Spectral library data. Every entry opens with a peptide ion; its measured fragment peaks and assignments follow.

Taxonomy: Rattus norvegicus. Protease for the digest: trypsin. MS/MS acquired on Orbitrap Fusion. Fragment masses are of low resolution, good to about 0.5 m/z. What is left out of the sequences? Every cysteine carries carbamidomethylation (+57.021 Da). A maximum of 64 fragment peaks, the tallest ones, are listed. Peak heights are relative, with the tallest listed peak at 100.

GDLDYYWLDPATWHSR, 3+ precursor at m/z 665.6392
854.46 / 100 <y7>
136.06 / 67 <Y immonium>
855.41 / 54
158.98 / 45 <W immonium>
169.05 / 27
130.08 / 27
239.08 / 23
969.42 / 22 <y8 or y15²⁺>
595.22 / 21
322.05 / 20
251.14 / 20
856.41 / 19
350.10 / 19
191.06 / 18
863.38 / 18
757.25 / 17 <y6>
629.37 / 17
126.98 / 16
516.22 / 16
992.50 / 16
229.07 / 16
187.15 / 15
630.32 / 15
255.07 / 15
175.08 / 15 <y1>
270.05 / 14
272.03 / 14
183.20 / 14
173.02 / 14 <b2>
291.06 / 14
466.29 / 13
199.09 / 13
1082.56 / 13 <y9>
454.12 / 13
427.53 / 12
383.11 / 12 <b4-H2O>
399.34 / 12 <y3>
200.23 / 12
346.13 / 12
428.35 / 12
398.43 / 12
687.32 / 12
837.35 / 12 <y7-NH3>
280.11 / 11
226.13 / 11
776.50 / 11
294.09 / 11
299.11 / 10
864.52 / 10
353.13 / 10
970.48 / 10
129.06 / 10
141.07 / 10
1083.53 / 10 <y9 isotope>
252.09 / 10
207.04 / 10
261.99 / 10 <y2>
838.44 / 10
240.06 / 9
261.00 / 9
692.42 / 9
339.28 / 9
144.08 / 9
482.16 / 9
Probability: 99%

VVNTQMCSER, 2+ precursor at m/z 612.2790
171.11 / 100 <a2>
1025.47 / 58 <y8>
129.14 / 37
682.33 / 34 <y5>
175.07 / 32 <y1>
810.39 / 27 <y6>
911.38 / 25 <y7>
199.09 / 24 <b2>
1008.44 / 22 <y8-NH3>
1026.59 / 19 <y8 isotope>
391.07 / 18 <y3>
551.27 / 14 <y4>
214.05 / 12
136.06 / 11
172.04 / 11
683.20 / 11 <y5 isotope>
147.16 / 10
793.33 / 10 <y6-NH3>
188.11 / 10
216.11 / 10
275.13 / 9
1124.50 / 9 <y9>
496.33 / 9
326.23 / 9
287.13 / 9 <y2-NH3>
720.27 / 8
552.18 / 8
481.42 / 8
455.10 / 8
242.46 / 7
369.13 / 7
374.27 / 7 <y3-NH3>
267.10 / 7
230.10 / 7
665.25 / 7 <y5-NH3>
706.44 / 7
560.32 / 7
198.12 / 7
275.95 / 7
408.43 / 7
292.05 / 6
476.19 / 6
483.76 / 6
893.23 / 6 <y7-H2O>
469.86 / 6
313.24 / 6 <b3>
421.04 / 6
655.23 / 6 <b6-H2O>
332.17 / 6
355.15 / 5
149.06 / 5
155.03 / 5
173.04 / 5
811.30 / 5 <y6 isotope>
411.16 / 5
447.15 / 5
512.59 / 5
345.18 / 5
223.02 / 5
255.89 / 5
158.03 / 5 <y1-NH3>
710.32 / 5
534.11 / 5 <y4-NH3>
649.43 / 5
Probability: 99%

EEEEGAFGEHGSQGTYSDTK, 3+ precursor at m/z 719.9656
241.01 / 100 <b2-H2O>
231.15 / 85 <a2>
248.21 / 59 <y2>
259.02 / 58 <b2>
147.07 / 55 <y1>
618.48 / 49
213.17 / 46
450.32 / 45 <y4>
129.08 / 45 <y1-H2O>
601.26 / 40
136.07 / 36 <Y immonium>
619.40 / 36
488.23 / 34
470.76 / 33
195.09 / 32
242.02 / 31
298.14 / 31
175.06 / 30
432.24 / 30 <y4-H2O>
230.12 / 29 <y2-H2O>
772.28 / 29
528.25 / 28
130.15 / 27
244.10 / 27
578.66 / 27
979.12 / 27
661.10 / 26
345.23 / 26 <y3-H2O>
1043.44 / 26 <y10>
234.17 / 26
498.71 / 25
666.50 / 25
617.46 / 24
652.21 / 24
155.03 / 24
866.06 / 24
588.04 / 24
838.19 / 23
481.22 / 23
167.05 / 23
533.46 / 23
885.87 / 23 <y17²⁺>
674.78 / 22
986.36 / 22 <y9>
700.86 / 22
499.38 / 22
622.87 / 22
316.06 / 22
684.10 / 22 <y13²⁺>
505.20 / 21
120.22 / 21 <F immonium>
310.06 / 21
757.35 / 20 <y14²⁺>
497.60 / 20
690.78 / 20
435.02 / 19
517.34 / 19 <b4>
457.30 / 19
451.31 / 19 <y4 isotope>
827.49 / 19
391.20 / 18
770.38 / 18
474.16 / 18
576.51 / 18
Probability: 99%